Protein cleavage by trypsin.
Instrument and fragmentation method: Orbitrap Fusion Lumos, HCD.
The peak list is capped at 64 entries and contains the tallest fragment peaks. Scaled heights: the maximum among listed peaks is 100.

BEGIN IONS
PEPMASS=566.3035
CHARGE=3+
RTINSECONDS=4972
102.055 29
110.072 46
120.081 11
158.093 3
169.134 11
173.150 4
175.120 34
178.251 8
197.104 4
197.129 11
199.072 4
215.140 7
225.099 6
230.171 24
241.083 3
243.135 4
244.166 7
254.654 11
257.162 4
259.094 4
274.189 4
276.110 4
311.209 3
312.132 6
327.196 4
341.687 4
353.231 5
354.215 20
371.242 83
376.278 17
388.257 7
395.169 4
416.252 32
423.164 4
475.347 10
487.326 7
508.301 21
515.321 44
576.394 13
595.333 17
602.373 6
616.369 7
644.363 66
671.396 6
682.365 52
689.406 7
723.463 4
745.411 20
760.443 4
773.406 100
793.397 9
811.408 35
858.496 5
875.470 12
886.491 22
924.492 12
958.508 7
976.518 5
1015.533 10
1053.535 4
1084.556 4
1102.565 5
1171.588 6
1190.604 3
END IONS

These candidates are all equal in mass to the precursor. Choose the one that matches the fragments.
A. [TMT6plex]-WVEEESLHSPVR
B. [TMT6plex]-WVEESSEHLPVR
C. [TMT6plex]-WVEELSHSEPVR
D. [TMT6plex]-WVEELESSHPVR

D.

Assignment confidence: 99%
Matched peaks: 102.055 = imm. E, 110.072 = imm. H, 158.093 = y1-NH3, 169.134 = int(PV-CO), 175.120 = y1, 197.104 = int(SH-CO), 197.129 = int(PV), 215.140 = int(EL-CO), 225.099 = int(SH), 230.171 = intact tag, 241.083 = int(EE-H2O), 243.135 = int(EL), 254.654 = y4++, 257.162 = y2-NH3, 259.094 = int(EE), 274.189 = y2, 312.132 = int(SSH), 341.687 = y6++, 353.231 = y3-H2O, 354.215 = y3-NH3, 371.242 = y3, 388.257 = a1, 416.252 = b1, 487.326 = a2, 508.301 = y4, 515.321 = b2, 595.333 = y5, 616.369 = a3, 644.363 = b3, 682.365 = y6, 745.411 = a4, 773.406 = b4, 793.397 = y7-H2O, 811.408 = y7, 858.496 = a5, 886.491 = b5, 924.492 = y8, 1015.533 = b6, 1053.535 = y9, 1084.556 = b7-H2O, 1102.565 = b7, 1171.588 = b8-H2O